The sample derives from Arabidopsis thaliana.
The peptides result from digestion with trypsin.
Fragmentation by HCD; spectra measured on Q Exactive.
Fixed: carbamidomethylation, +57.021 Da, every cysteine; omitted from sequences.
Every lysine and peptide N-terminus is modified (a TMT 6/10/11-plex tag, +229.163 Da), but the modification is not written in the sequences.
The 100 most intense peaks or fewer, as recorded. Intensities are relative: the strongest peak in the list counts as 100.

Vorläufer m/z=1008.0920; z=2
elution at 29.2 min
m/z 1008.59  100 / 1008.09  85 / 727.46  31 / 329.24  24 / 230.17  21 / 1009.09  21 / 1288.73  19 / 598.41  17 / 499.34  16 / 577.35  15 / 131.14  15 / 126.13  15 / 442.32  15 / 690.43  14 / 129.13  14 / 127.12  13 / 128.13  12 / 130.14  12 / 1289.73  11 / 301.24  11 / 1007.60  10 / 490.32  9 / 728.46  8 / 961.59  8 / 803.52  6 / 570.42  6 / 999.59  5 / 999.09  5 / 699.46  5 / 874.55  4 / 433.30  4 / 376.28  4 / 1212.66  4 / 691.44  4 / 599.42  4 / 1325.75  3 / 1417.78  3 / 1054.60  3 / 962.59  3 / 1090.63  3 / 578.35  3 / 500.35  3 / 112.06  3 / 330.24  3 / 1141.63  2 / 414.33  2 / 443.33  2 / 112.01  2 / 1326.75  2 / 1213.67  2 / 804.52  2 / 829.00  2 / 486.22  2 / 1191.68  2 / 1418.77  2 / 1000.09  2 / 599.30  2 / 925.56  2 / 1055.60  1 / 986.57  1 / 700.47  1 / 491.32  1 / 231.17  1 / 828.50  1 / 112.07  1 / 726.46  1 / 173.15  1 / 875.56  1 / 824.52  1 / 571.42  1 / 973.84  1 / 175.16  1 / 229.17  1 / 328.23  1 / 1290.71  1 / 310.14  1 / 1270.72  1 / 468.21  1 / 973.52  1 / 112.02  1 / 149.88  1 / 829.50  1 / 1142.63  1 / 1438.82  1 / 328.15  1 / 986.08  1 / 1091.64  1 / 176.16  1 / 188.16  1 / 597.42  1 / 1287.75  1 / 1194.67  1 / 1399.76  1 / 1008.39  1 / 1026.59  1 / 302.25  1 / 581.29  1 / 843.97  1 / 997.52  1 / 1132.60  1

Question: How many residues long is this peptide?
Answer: Peptide length = 16 residues.

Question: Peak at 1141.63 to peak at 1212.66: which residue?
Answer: The peaks are 71.03 apart, matching alanine (A) with residue mass 71.04.

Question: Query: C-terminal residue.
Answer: Lysine [K].

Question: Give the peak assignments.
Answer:
m/z 376.28: y1+
m/z 433.30: y2+
m/z 490.32: y3+
m/z 577.35: y4+
m/z 690.43: y5+
m/z 803.52: y6+
m/z 874.55: y7+
m/z 961.59: y8+
m/z 1090.63: y9+
m/z 1191.68: y10+
m/z 1288.73: y11+
m/z 1417.78: y12+
m/z 843.97: y15++
m/z 329.24: b1+
m/z 442.32: b2+
m/z 499.34: b3+
m/z 598.41: b4+
m/z 727.46: b5+
m/z 925.56: b7+
m/z 1054.60: b8+
m/z 1141.63: b9+
m/z 1212.66: b10+
m/z 1325.75: b11+
m/z 1270.72: y11-H2O+
m/z 1399.76: y12-H2O+
m/z 1194.67: b10-H2O+
m/z 301.24: a1+
m/z 414.33: a2+
m/z 570.42: a4+
m/z 699.46: a5+
m/z 999.09: parent-H2O++
m/z 1008.09: parent++
m/z 310.14: internal EPT-H2O
m/z 328.15: internal EPT
m/z 486.22: internal PTESA
m/z 599.30: internal PTESAI
m/z 230.17: tag ion
m/z 126.13: reporter ion
m/z 127.12: reporter ion
m/z 128.13: reporter ion
m/z 129.13: reporter ion
m/z 130.14: reporter ion
m/z 131.14: reporter ion
m/z 231.17: tag ion 13C
m/z 302.25: a1+ 13C
m/z 330.24: b1+ 13C
m/z 443.33: b2+ 13C
m/z 491.32: y3+ 13C
m/z 500.35: b3+ 13C
m/z 571.42: a4+ 13C
m/z 578.35: y4+ 13C
m/z 599.42: b4+ 13C
m/z 691.44: y5+ 13C
m/z 700.47: a5+ 13C
m/z 728.46: b5+ 13C
m/z 804.52: y6+ 13C
m/z 875.56: y7+ 13C
m/z 962.59: y8+ 13C
m/z 999.59: parent-H2O++ 13C
m/z 1000.09: parent-H2O++ 13C2
m/z 1008.59: parent++ 13C
m/z 1009.09: parent++ 13C2
m/z 1055.60: b8+ 13C
m/z 1091.64: y9+ 13C
m/z 1142.63: b9+ 13C
m/z 1213.67: b10+ 13C
m/z 1289.73: y11+ 13C
m/z 1326.75: b11+ 13C
m/z 1418.77: y12+ 13C

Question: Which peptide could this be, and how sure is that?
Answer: VIGVEPTESAILSGGK
Reliability: 99%

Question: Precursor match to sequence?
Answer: The m/z calculates to 1008.0931, so the error is -1.1 ppm.

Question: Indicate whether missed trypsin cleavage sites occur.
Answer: No missed cleavages.